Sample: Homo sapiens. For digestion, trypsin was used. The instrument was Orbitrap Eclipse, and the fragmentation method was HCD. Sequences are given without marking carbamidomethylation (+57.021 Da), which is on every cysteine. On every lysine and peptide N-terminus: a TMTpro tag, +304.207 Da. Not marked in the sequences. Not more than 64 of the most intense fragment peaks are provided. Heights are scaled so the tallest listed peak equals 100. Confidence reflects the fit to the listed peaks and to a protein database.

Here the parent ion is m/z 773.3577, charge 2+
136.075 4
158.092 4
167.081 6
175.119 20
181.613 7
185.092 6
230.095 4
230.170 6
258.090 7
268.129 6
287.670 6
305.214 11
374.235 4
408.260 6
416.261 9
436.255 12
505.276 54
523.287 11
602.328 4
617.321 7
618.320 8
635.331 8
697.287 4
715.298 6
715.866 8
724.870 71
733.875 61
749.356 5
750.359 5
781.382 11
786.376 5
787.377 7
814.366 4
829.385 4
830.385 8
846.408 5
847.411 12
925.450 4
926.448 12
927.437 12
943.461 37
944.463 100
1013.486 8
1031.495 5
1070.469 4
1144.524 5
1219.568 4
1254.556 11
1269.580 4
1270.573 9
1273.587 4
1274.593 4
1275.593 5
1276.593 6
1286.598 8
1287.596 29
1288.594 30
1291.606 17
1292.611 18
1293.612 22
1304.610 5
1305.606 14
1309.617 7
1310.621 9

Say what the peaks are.
  158.092 y1-17
  175.119 y1
  305.214 whole tag
  408.260 a1
  436.255 b1
  505.276 b2-98
  602.328 b3-98
  749.356 y7
  829.385 y8-17
  846.408 y8
  925.450 y9-18
  943.461 y9

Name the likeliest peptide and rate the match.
{"MS[Phospho]PPPSGFGER": 0.99}

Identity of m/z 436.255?
That's b1 at m/z 436.255, in other words the first residue (M), charge 1+.